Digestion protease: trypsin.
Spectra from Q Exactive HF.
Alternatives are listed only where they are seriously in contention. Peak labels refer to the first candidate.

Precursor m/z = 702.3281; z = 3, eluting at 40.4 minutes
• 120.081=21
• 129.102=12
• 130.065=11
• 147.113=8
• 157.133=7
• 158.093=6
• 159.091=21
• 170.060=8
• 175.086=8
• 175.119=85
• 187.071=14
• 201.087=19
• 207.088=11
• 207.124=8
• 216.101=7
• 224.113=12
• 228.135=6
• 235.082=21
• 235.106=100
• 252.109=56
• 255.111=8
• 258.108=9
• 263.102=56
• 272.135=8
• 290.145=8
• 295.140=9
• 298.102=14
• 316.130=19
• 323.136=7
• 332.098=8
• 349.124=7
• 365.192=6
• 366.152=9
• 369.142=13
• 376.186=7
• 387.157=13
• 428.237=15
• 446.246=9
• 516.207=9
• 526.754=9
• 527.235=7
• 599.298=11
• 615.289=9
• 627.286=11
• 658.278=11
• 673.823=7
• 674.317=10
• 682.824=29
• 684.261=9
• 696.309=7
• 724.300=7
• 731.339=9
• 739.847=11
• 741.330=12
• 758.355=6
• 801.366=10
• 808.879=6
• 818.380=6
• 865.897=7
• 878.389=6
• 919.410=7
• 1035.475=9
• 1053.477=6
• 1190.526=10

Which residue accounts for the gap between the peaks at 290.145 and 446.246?
That is a gap of 156.101, so it matches arginine (R) (residue mass 156.101).

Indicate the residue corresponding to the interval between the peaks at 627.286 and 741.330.
gap=114.044; residue=asparagine (N); residue mass=114.043

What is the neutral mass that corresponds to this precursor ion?
By the relation M = (m/z − 1.00728) × 3, M is 2103.962 Da.

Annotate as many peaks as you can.
175.12 = y1 +R; 290.15 = y2 +D; 446.25 = y3 +R; 526.75 = y8(2+); 682.82 = y11(2+) +PTN; 739.85 = y12(2+) +N; 263.10 = b2 +DF; 376.19 = b3 +L; 627.29 = b5 +NH; 741.33 = b6 +N; 1053.48 = b9 +PTN; 527.24 = b9(2+); 158.09 = y1-NH3; 272.14 = y2-H2O; 428.24 = y3-H2O; 615.29 = y5-NH3; 801.37 = y6-NH3; 673.82 = y11-H2O(2+); 674.32 = y11-NH3(2+); 731.34 = y12-NH3(2+); 724.30 = b6-NH3; 235.11 = a2; 187.07 = int. AD; 224.11 = int. NH-CO; 228.14 = int. LN; 252.11 = int. NH; 365.19 = int. LNH; 366.15 = int. NHN; 120.08 = imm F; 159.09 = imm W

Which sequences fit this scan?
{"DFLNHNPTNPHWADRDR": "confident, 99%"}